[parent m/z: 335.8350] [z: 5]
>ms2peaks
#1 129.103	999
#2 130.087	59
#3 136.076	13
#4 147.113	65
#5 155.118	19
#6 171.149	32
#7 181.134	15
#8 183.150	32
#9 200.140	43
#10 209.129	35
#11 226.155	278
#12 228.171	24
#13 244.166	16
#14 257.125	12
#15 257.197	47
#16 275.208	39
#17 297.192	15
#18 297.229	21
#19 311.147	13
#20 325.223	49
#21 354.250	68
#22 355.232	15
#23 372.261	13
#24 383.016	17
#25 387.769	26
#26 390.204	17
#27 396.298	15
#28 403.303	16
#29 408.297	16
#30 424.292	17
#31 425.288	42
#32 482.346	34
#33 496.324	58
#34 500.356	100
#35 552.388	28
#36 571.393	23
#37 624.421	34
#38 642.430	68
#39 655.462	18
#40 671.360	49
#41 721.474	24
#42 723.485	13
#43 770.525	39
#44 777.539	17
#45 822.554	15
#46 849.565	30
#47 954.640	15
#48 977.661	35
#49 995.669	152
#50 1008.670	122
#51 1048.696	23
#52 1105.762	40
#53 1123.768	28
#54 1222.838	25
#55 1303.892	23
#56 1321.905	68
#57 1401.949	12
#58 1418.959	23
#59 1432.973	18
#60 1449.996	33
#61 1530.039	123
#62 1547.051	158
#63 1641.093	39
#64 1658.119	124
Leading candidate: KPKVVKPKKAAPKKK (firm, 99%)
PTMs: none
Molecular formula: C79H147N23O16
Precursor mass error: -0.6 ppm
Cleavages seen: 14 of 14
Order not shown by the fragments: none
Interpreted peaks: 129.10 y1-H2O; 130.09 y1-NH3; 147.11 y1; 209.13 b2-NH3; 226.16 b2; 257.20 y2-H2O; 275.21 y2; 297.19 internal-APK; 325.22 internal-PKV; 354.25 b3; 403.30 y3; 424.29 internal-PKVV; 425.29 internal-PKKA; 482.35 y4-H2O; 496.32 internal-PKKAA; 500.36 y4; 552.39 b5; 571.39 y5; 642.43 y6; 770.53 y7; 777.54 b7; 995.67 y9; 1123.77 y10; 1222.84 y11; 1321.91 y12; 1432.97 y13-NH3; 1450.00 y13; 1530.04 y14-NH3; 1547.05 y14

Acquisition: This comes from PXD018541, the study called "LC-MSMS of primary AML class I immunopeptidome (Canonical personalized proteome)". The sample material stems from Homo sapiens. Conditions of this sample: material: leukemic blasts; clinical group: acute myeloid leukemia; extract: MHC class I peptides. The peptides were not produced by a protease digestion step. Instrument: Q Exactive HF.